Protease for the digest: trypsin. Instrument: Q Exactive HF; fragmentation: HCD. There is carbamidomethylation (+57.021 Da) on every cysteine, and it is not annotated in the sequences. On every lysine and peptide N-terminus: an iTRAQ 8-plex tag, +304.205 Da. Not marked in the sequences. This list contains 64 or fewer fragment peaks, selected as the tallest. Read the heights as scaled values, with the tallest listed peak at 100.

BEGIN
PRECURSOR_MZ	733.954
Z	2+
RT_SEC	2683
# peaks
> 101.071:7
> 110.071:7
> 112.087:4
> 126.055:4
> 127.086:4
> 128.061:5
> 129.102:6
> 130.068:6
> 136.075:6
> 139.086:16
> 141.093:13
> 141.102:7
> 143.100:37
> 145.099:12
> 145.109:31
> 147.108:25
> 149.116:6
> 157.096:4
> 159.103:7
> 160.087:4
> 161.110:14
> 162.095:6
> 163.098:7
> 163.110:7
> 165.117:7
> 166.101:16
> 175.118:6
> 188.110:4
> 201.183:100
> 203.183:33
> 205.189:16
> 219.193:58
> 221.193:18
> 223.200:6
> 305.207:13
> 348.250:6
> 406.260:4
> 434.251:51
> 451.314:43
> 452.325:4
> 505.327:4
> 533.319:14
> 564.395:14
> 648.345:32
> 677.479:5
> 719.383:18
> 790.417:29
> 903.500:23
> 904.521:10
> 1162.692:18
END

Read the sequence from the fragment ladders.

Precursor neutral mass is 1465.893 Da (m/z 733.954, charge state 2+).

y-ion series, C-terminus onward, starting at 19.018 (water plus a proton):
y1 451.314: +432.296 = K(+304.21)
y2 564.395: +113.081 = L/I
y3 677.479: +113.084 = L/I
MH+ exceeds the last y ion by 789.42, corresponding to a gap, not read here

Stepping through the b ions from the N-terminus, beginning from a proton (1.007):
b1 434.251: +433.244 = E with the terminal +304.21
b2 533.319: +99.068 = V
b3 648.345: +115.026 = D
b4 719.383: +71.038 = A
b5 790.417: +71.034 = A
b6 903.500: +113.083 = L/I
Last b ion to MH+ minus water: 545.39 = perhaps K(+304.21) + L/I (order unknown)

Matched to EVDAALLK, 1465.897 Da calc. These steps cannot tell L from I.

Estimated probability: 99%
Fragment assignments:
- 434.251: b1
- 451.314: y1
- 648.345: b3
- 790.417: b5
- 903.500: b6
- 719.383: b4
- 564.395: y2
- 533.319: b2
- 305.207: tag ion
- 677.479: y3
- 505.327: a2
- 406.260: a1